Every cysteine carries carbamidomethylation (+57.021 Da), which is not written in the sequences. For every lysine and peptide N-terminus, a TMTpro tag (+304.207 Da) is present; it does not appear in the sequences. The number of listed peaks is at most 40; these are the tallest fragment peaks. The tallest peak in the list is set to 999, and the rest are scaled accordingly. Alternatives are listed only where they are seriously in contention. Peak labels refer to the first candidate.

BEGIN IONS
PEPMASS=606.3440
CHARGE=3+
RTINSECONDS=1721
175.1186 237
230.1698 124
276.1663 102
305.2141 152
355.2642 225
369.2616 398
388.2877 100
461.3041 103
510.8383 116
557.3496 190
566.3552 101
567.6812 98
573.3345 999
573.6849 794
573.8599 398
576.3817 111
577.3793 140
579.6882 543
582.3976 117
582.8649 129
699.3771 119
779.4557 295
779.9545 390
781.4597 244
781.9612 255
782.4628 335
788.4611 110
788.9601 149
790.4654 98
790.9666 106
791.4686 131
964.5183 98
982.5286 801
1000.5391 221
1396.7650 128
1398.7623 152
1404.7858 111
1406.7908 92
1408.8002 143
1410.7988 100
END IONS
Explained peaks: 175.1186 (y(1)), 276.1663 (y(2)), 573.3345 (y(5)), 369.2616 (b(1) 2+), 461.3041 (b(3) 2+), 510.8383 (b(4) 2+), 699.3771 (y(7)-H3PO4), 982.5286 (y(10)-H3PO4), 573.8599 (b(6)-H3PO4 2+), 573.6849 (prec-H3PO4 3+), 305.2141 (whole tag)
Sequence: KPSVGS(+79.97)PSLTR, probability 99%
Chemical formula: C64[13C]14H136N17[15N]4O25P; Monoisotopic mass: 1816.0105 Da; Error: -0.2 ppm; Share of listed intensity explained: 46%; Bond coverage: 6 of 10; Protein: Tubby-related protein 4 (TULP4, Q9NRJ4); Location: 572-582; Taxon: Homo sapiens; Measured neutral mass: 1816.010 Da

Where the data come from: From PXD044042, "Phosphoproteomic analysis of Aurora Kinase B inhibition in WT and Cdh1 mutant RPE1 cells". Taxonomy: Homo sapiens. Recorded for this sample: strain: RPE1; material: cells; tmt mix: wild type and Cdh1 mutant, barasertib and untreated. Enzyme used for proteolysis: trypsin. Fragmentation: HCD; instrument: Orbitrap Eclipse.